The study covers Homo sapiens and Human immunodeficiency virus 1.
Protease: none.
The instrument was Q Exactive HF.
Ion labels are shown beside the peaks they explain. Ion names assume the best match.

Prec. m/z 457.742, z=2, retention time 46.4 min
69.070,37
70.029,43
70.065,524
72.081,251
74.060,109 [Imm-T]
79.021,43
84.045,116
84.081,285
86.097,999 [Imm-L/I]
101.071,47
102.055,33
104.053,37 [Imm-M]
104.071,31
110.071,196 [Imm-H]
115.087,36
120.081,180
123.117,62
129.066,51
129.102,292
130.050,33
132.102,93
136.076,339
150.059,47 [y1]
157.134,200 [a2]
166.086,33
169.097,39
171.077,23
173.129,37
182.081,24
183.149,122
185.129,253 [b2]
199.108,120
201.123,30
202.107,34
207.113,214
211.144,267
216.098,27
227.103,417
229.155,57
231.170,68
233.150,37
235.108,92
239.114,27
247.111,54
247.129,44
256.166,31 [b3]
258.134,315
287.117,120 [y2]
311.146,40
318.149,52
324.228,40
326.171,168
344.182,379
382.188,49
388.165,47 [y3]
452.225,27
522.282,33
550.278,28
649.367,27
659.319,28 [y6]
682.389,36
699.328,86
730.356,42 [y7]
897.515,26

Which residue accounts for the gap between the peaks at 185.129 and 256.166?
Delta = 71.037; match: alanine (A) (residue mass 71.037).

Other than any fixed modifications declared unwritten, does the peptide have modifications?
No modifications to list.

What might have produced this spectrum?
IAASIATHM, 98%

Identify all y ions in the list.
y1, y2, y3, y6 and y7.

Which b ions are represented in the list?
b2 and b3.